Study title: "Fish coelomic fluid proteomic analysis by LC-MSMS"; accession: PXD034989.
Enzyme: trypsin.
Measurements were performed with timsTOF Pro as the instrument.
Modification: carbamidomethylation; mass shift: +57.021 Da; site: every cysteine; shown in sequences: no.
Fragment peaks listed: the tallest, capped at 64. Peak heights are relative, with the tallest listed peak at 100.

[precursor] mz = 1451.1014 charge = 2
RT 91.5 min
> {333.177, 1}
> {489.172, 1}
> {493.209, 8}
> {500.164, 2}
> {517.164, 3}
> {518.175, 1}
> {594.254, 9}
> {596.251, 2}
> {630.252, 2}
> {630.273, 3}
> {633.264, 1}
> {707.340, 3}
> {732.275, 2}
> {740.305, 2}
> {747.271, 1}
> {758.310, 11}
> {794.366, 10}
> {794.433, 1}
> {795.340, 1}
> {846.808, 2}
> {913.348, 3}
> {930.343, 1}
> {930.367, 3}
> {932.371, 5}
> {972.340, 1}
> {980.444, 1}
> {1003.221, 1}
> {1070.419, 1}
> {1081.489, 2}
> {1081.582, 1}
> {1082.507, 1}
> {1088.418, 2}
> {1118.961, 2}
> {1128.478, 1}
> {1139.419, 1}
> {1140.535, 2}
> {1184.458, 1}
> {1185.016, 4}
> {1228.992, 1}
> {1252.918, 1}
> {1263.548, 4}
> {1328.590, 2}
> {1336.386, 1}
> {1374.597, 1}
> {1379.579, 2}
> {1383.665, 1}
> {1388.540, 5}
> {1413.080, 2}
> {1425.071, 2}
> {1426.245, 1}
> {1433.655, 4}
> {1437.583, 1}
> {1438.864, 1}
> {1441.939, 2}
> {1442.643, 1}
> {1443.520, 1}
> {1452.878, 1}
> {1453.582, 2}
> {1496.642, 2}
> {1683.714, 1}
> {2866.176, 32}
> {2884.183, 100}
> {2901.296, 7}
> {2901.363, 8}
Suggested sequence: CSQGTLQGDGTNWGDWGTWSLTCEGK [0.90]
Elemental formula: C122H177N35O44S2 | Precursor error: -8.5 ppm | Explained intensity: 24% | Bond coverage: 9 of 25 | Observed mass: 2900.188 Da | Stretches of unproven order: C1-Q3, G4-W13, G14-G17, E24-K26
Fragment annotation: 333.177 (y(3)); 493.209 (y(4)); 517.164 (b(5)-NH3); 594.254 (y(5)); 630.252 (b(6)-NH3); 707.340 (y(6)); 740.305 (y(13)-NH3²⁺); 758.310 (b(7)-NH3); 794.366 (y(7)); 930.367 (b(9)-NH3); 980.444 (y(8)); 1081.489 (y(9)); 1088.418 (b(11)-NH3); 1118.961 (y(20)-H2O²⁺); 1263.548 (y(23)²⁺); 1388.540 (b(13)-NH3); 1496.642 (y(13))